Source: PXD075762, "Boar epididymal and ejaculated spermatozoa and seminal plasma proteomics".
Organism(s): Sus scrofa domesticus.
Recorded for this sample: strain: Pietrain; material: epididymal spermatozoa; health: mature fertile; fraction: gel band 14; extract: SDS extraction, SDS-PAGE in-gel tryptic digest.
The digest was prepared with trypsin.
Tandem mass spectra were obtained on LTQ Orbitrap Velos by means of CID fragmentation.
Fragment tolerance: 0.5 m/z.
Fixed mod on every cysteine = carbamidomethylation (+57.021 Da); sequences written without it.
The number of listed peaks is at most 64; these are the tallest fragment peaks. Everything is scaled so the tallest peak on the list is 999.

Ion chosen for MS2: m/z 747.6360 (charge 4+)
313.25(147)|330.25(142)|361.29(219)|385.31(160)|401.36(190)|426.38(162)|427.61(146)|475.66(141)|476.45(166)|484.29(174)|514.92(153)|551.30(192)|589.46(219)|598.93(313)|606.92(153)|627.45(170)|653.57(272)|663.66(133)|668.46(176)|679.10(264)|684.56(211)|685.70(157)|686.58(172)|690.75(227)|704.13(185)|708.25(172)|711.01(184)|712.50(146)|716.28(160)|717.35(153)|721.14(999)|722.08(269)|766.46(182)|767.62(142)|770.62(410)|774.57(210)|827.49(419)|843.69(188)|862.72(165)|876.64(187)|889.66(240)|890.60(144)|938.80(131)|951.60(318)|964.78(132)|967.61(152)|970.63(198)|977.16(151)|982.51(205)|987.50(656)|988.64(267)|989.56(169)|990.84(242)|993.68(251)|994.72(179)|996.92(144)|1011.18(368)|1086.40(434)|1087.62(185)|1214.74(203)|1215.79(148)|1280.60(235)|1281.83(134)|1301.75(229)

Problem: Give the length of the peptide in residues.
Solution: Its length is 27 residues.

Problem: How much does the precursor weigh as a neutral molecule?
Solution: First m/z − 1.00728, then × 4: 2986.515 Da.

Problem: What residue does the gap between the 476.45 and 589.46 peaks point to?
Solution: gap=113.01; residue=leucine or isoleucine (L/I); residue mass=113.08

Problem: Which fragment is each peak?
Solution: 361.29 [y3 +TLK]; 476.45 [y4 +D]; 589.46 [y5 +L]; 827.49 [y7 +TH]; 987.50 [y8 +C]; 1214.74 [y10 +QV]; 1301.75 [y11 +S]; 774.57 [y13++ +VF]; 889.66 [y15++ +DD]; 982.51 [y17++ +SV]; 1011.18 [y18++ +G]; 426.38 [b4]; 653.57 [b6 +KV]; 967.61 [b9 +NAE]; 663.66 [b13++]; 721.14 [b14++ +D]; 770.62 [b15++ +V]; 951.60 [b18++ +FSQ]; 988.64 [y8 isotope]; 1215.79 [y10 isotope]

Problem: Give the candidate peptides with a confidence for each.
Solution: GIVRKVNAEGSVDDVFSQVCTHLDTLK (high)

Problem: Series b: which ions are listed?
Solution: b4, b6, b9, b13, b14, b15 and b18.